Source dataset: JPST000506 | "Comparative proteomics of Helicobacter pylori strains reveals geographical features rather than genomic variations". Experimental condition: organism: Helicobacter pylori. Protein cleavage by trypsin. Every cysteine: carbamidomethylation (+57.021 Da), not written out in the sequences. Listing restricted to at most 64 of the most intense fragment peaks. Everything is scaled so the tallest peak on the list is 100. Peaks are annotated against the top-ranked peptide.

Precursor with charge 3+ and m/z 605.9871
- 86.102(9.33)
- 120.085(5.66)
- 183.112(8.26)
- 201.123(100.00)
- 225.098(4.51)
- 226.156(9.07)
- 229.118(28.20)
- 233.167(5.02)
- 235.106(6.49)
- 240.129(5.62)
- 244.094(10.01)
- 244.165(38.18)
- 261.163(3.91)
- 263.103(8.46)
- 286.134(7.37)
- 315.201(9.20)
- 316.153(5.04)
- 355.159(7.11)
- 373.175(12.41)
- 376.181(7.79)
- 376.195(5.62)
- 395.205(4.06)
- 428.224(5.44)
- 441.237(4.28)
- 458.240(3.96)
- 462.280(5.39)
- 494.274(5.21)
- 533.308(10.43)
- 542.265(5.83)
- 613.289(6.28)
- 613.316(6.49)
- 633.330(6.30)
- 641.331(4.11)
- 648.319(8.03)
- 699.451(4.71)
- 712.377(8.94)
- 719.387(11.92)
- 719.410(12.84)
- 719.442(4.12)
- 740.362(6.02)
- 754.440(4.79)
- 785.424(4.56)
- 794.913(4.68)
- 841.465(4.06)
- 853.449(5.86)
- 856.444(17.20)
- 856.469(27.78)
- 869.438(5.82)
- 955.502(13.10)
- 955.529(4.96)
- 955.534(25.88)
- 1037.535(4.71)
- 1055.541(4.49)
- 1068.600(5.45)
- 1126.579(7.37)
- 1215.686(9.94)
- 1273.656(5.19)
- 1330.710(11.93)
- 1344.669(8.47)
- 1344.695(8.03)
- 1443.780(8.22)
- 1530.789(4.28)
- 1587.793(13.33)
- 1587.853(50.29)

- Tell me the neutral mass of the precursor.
  1814.939 Da, i.e. (m/z − 1.00728) × 3.

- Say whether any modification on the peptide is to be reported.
  No, none.

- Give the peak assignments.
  [(244.165, "y2 +PK"), (315.201, "y3 +A"), (533.308, "y5 +AF"), (719.410, "y7 +SV"), (856.469, "y8 +H"), (955.534, "y9 +V"), (1215.686, "y11 +FI"), (1330.710, "y12 +D"), (1443.780, "y13 +L"), (1587.853, "y15 +GS"), (229.118, "b2 +DL"), (373.175, "b4 +GS"), (226.156, "y2-H2O"), (785.424, "y15-H2O++"), (355.159, "b4-H2O"), (633.330, "b12-H2O++"), (201.123, "a2"), (225.098, "int(HS)"), (235.106, "int(DF-CO)"), (263.103, "int(DF)"), (395.205, "int(HSVA)")]

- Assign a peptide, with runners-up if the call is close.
  DLGSLDFIVHSVAFAPK
Probability: 0.99
Lower-ranked matches: n/a

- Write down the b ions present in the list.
  b2 and b4.